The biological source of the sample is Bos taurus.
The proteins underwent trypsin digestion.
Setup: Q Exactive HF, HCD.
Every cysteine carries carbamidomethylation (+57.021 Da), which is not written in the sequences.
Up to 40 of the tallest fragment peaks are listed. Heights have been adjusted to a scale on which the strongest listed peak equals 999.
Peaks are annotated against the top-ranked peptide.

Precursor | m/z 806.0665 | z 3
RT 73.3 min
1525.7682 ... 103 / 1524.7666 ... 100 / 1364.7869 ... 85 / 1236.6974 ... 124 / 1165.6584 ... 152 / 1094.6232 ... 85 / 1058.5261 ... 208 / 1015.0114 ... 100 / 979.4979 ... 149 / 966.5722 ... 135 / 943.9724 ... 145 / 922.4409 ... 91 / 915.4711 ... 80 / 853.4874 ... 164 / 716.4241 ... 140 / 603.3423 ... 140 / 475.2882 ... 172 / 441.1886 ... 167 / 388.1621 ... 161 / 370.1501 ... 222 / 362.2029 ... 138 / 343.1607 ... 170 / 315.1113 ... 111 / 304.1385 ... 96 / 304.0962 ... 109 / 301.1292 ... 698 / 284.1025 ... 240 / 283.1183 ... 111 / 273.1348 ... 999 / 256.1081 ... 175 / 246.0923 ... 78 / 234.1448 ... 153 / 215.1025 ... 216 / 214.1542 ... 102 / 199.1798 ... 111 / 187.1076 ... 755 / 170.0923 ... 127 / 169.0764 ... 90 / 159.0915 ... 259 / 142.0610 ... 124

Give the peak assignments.
y2 +SK = 234.1448, y3 +Q = 362.2029, y4 +L = 475.2882, y5 +Q = 603.3423, y6 +L = 716.4241, y7 +H = 853.4874, y8 +L = 966.5722, y9 +Q = 1094.6232, y10 +A = 1165.6584, y11 +A = 1236.6974, y12 +Q = 1364.7869, y13 +C = 1524.7666, y16(2+) +SAF = 915.4711, y17(2+) +G = 943.9724, y18(2+) +A = 979.4979, y19(2+) +A = 1015.0114, y20(2+) +S = 1058.5261, b2 +NW = 301.1292, b3 +S = 388.1621, b2-18 = 283.1183, b2-17 = 284.1025, b3-18 = 370.1501, b4-18 = 441.1886, a2 = 273.1348, immonium W = 159.0915, y13+i = 1525.7682

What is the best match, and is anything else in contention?
NWSAAGSAFCQAAQLHLQLQSK
Estimated probability: 0.99
Alternatives: none found

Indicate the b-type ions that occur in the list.
b2 and b3.

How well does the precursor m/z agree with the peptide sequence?
By calculation the m/z is 806.0657, which means an error of +1.0 ppm.